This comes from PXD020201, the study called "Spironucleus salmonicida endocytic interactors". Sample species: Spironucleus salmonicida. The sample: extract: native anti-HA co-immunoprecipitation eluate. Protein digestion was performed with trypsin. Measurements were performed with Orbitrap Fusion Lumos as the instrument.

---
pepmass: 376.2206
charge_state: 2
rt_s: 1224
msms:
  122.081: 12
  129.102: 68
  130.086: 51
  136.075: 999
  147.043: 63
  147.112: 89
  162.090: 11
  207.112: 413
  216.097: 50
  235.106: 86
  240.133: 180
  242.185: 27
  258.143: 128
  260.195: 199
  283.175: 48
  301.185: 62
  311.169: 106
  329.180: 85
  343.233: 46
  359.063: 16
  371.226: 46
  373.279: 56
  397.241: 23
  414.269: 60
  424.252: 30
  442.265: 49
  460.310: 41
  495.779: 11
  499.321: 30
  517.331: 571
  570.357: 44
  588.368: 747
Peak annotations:
147.112 → y1 +K
260.195 → y2 +L
373.279 → y3 +L
460.310 → y4 +S
517.331 → y5 +G
588.368 → y6 +A
235.106 → b2 +YA
129.102 → y1-H2O
130.086 → y1-NH3
242.185 → y2-H2O
499.321 → y5-H2O
570.357 → y6-H2O
207.112 → a2
216.097 → int. AGS
240.133 → int. GSL-H2O
258.143 → int. GSL
329.180 → int. AGSL
371.226 → int. GSLL
136.075 → imm(Y)
Proposed peptide: YAGSLLK
Chance of being right: 99%
Modified residues: none; Calculated mass: 750.4276 Da; Intensity explained: 88%; From protein: tRNA (5-methylaminomethyl-2-thiouridylate)-methyltransferase (SS50377_15499, V6LIW3)